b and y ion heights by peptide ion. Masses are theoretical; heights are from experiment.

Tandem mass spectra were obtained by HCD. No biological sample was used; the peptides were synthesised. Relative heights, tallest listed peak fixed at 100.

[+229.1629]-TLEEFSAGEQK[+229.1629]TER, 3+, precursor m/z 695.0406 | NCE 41
175.119 70 y1
304.162 9 y2
331.218 57 b1
381.737 4 y4++
405.209 11 y3
444.302 37 b2
445.766 14 y5++
510.288 2 y6++
538.799 9 y7++
573.345 74 b3
617.833 8 y9++
691.367 16 y10++
702.387 100 b4
755.889 12 y11++
762.467 6 y4
820.410 12 y12++
839.956 3 b11++
849.456 30 b5
876.952 13 y13++
890.526 10 y5
936.488 20 b6
955.001 16 b13++
1007.525 8 b7
1019.568 3 y6
1064.546 9 b8
1076.590 20 y7
1147.627 15 y8
1193.589 9 b9
1234.659 22 y9
1321.647 5 b10
1381.727 14 y10
1510.770 8 y11
1639.812 5 y12
1752.897 5 y13

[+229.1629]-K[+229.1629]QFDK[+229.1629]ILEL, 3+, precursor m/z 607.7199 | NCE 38
132.102 3 y1
294.218 22 b1++
358.247 19 b2++
431.781 12 b3++
489.295 100 b4++
587.428 6 b1
667.924 9 b5++
724.466 9 b6++
781.008 6 b7++
844.570 22 y5
959.597 6 y6
977.582 6 b4
1106.666 6 y7
1234.724 6 y8

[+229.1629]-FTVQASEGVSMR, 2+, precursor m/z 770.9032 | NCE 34
175.119 81 y1
306.159 10 y2
377.239 99 b1
393.191 14 y3
478.286 69 b2
492.260 6 y4
532.264 9 y10++
549.281 100 y5
577.355 62 b3
678.324 6 y6
705.413 59 b4
765.356 25 y7
776.450 46 b5
836.393 50 y8
863.482 26 b6
964.452 51 y9
992.525 52 b7
1049.547 46 b8
1063.520 44 y10
1148.615 28 b9
1164.568 96 y11
1235.647 17 b10

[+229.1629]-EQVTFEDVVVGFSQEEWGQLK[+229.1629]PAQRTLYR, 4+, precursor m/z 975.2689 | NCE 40
175.119 18 y1
338.182 2 y2
359.213 12 b1
451.266 3 y3
487.271 25 b2
502.785 2 y8++
552.314 5 y4
586.340 35 b3
681.414 1 y9++
687.387 46 b4
737.956 1 y10++
773.752 1 y17+++
822.775 1 y18+++
830.496 7 y12++
834.456 21 b5
836.474 4 y6
841.782 4 y19+++
874.805 2 y20+++
923.536 11 y13++
963.498 11 b6
988.057 8 y14++
1004.564 5 y8
1052.579 4 y15++
1078.525 100 b7
1116.608 3 y16++
1160.124 7 y17++
1177.594 25 b8
1233.658 7 y18++
1262.169 19 y19++
1276.662 8 b9
1311.703 12 y20++
1361.237 2 y21++

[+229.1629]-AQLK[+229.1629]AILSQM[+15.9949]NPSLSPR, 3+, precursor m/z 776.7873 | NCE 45
175.119 45 y1
272.172 38 y2
280.164 9 y5++
301.207 62 b1
359.204 16 y3
429.266 68 b2
450.308 72 b4++
472.288 7 y4
485.826 100 b5++
542.368 99 b6++
598.910 42 b7++
642.426 30 b8++
656.373 49 y6
706.456 18 b9++
770.416 24 y7
899.608 21 b4
970.645 16 b5
1083.729 10 b6
1196.813 5 b7
1283.845 3 b8